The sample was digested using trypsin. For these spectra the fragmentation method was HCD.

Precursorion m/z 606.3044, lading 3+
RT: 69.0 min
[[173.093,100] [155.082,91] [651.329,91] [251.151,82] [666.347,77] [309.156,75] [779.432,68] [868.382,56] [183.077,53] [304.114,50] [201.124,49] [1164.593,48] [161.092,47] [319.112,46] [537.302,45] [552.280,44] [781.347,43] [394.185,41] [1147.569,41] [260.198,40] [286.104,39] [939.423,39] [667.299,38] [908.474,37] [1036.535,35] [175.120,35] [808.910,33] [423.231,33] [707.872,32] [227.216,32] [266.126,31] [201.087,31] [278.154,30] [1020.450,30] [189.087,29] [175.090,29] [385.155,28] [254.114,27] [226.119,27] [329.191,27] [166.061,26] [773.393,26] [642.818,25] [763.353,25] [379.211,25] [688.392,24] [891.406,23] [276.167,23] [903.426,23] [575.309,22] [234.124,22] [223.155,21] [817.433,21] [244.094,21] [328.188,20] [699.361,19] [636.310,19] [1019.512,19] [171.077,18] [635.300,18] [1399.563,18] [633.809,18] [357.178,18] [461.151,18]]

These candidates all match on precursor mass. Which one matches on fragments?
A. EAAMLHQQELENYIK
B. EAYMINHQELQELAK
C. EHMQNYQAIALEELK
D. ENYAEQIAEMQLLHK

A. Looking at matched b and y ions, we get 12 for A, 2 for B, 1 for C and 1 for D.

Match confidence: 99%
Interpreted peaks:
* 173.09 = a2
* 183.08 = b2-H2O
* 201.09 = b2
* 223.16 = internal-LH-CO
* 244.09 = internal-EN
* 251.15 = internal-LH
* 254.11 = b3-H2O
* 260.20 = y2
* 266.13 = internal-HQ
* 357.18 = internal-LEN
* 379.21 = internal-LHQ
* 385.16 = b4-H2O
* 394.19 = internal-HQQ
* 537.30 = y4
* 635.30 = b6-H2O
* 642.82 = y10-NH3^2+
* 651.33 = y10^2+
* 666.35 = y5
* 699.36 = y11-NH3^2+
* 707.87 = y11^2+
* 763.35 = b7-H2O
* 773.39 = y12^2+
* 779.43 = y6
* 808.91 = y13^2+
* 908.47 = y7
* 1019.51 = y8-NH3
* 1020.45 = b9-H2O
* 1036.54 = y8
* 1147.57 = y9-NH3
* 1164.59 = y9
Apparently also in the isolation window: KLEEMTGNVELLEEGK [z=3] - y5 575.31, y6 688.39, y7 817.43, b8 903.43